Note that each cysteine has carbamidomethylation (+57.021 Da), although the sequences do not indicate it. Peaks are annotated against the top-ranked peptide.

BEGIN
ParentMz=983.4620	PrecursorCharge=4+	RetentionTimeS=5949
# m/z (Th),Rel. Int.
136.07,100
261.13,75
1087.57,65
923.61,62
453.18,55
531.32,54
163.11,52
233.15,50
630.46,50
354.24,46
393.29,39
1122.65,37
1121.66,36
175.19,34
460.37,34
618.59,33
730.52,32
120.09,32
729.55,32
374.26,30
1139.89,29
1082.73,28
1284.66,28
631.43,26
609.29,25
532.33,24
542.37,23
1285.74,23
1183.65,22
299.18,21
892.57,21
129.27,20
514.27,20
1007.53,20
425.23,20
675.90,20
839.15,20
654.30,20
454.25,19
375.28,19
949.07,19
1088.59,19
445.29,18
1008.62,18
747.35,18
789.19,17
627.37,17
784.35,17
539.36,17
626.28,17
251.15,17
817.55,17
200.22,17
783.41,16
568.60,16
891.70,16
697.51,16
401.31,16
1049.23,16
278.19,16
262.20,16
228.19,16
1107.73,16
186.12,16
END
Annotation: {"y4": 460.37, "y5 +A": 531.32, "y6 +V": 630.46, "y7 +V": 729.55, "y8 +Y": 892.57, "y9 +D": 1007.53, "y10 +N": 1121.66, "y11 +Y": 1284.66, "b3 +TDH": 354.24, "b4 +V": 453.18, "b8": 817.55, "b12^2": 618.59, "a4": 425.23, "Imm-Y": 136.07, "b4 iso1": 454.25, "y6 iso1": 631.43, "y11 iso1": 1285.74}
Peptide call: TDHVPPGLSSDELESYNDYDNANLYNDYVVASLIK
Confidence: strong
Formula: C173H256N42O63 | Calculated monoisotopic mass: 3929.8119 Da | Precursor mass error: +1.8 ppm | Intensity explained: 34% | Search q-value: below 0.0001

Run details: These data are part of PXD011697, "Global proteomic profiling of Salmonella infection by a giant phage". organism=Salmonella phage SPN3US. Experimental condition: material: cells; medium: M9CA medium with glucose. Digestion: trypsin. These spectra were measured on Orbitrap Fusion Lumos. Expect fragment mass errors of up to 0.5 m/z.